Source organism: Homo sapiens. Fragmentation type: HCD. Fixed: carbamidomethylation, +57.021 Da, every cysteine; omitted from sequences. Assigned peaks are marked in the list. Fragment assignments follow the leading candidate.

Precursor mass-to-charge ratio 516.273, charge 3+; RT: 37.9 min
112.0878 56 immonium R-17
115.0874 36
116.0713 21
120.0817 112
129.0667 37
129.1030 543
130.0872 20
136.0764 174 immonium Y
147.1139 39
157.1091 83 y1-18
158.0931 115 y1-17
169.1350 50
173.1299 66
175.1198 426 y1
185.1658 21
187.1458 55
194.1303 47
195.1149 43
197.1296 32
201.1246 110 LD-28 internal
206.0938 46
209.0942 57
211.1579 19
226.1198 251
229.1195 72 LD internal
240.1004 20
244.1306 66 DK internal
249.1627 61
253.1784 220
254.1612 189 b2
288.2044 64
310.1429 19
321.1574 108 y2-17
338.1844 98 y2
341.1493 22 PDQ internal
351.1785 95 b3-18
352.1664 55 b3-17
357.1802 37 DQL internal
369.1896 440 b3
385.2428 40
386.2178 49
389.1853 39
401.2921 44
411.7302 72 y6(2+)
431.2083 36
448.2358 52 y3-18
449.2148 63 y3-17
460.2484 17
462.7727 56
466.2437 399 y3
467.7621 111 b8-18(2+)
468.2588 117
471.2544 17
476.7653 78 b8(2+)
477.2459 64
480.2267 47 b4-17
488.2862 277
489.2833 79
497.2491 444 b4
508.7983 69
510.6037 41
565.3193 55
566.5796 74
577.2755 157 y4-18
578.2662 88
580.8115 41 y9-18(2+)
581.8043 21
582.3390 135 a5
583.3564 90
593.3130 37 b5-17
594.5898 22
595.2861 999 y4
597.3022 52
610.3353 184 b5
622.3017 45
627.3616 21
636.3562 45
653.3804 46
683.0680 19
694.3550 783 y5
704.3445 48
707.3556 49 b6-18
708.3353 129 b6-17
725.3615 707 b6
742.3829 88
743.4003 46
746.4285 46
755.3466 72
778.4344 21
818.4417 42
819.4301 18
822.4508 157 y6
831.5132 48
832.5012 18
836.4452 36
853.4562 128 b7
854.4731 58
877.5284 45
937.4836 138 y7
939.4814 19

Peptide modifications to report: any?
No, none.

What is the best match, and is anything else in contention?
RPDQLDKVEQYR
ID confidence: 99%
Other possibilities: nothing close

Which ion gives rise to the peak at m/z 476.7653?
m/z 476.7653 is due to b8(2+), that is, the first 8 residues (RPDQLDKV), charge 2+.

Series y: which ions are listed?
y1, y2, y3, y4, y5, y6 and y7.

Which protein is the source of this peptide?
Exocyst complex component 3 (EXOC3, O60645), residues 22 to 33.